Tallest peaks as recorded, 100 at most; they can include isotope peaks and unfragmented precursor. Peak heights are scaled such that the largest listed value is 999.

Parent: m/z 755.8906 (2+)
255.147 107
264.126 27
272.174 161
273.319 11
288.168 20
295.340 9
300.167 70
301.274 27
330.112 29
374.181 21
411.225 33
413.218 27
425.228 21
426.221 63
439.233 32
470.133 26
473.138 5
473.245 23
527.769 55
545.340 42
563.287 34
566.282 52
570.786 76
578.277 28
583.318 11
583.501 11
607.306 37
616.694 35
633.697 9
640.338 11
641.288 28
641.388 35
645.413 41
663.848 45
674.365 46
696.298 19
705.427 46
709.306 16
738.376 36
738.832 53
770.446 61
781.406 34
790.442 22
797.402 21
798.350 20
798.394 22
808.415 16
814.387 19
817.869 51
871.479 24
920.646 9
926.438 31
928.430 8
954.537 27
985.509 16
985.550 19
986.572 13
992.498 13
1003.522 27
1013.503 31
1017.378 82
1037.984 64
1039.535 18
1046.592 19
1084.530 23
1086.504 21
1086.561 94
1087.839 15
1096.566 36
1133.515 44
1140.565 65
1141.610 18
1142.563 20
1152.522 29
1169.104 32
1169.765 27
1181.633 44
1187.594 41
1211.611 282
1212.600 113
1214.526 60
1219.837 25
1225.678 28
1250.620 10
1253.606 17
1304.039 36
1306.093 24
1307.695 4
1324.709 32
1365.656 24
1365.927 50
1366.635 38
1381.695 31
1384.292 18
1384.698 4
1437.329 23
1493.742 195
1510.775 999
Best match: WLATIERSEMFK
Estimated probability: 0.99
Modified residues: none
Cleavages seen: 8 of 11
From protein: Collagen alpha-1(IV) chain (COL4A1, P02462)
Residues: 1632-1643
Protein's organism: Homo sapiens
Precursor neutral mass: 1509.767 Da
Peptide ends: one end was not made by the enzyme
Residues whose order the peaks leave open: S8-E9, M10-K12
Annotated peaks:
a(2) 272.174
b(2) 300.167
y(3) 425.228
y(9)(2+) 570.786
y(5) 641.288
y(6) 797.402
y(7) 926.438
y(8) 1039.535
b(9) 1086.561
y(9) 1140.565
y(10) 1211.611
y(11)-NH3 1307.695
y(11) 1324.709
parent 1510.775

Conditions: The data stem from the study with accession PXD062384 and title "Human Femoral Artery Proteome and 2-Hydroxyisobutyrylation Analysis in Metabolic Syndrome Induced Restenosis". The sample was obtained from Homo sapiens. The digesting enzyme was trypsin. Analysis was carried out on timsTOF Pro. The software merged each recognised isotope cluster into one peak at charge 1.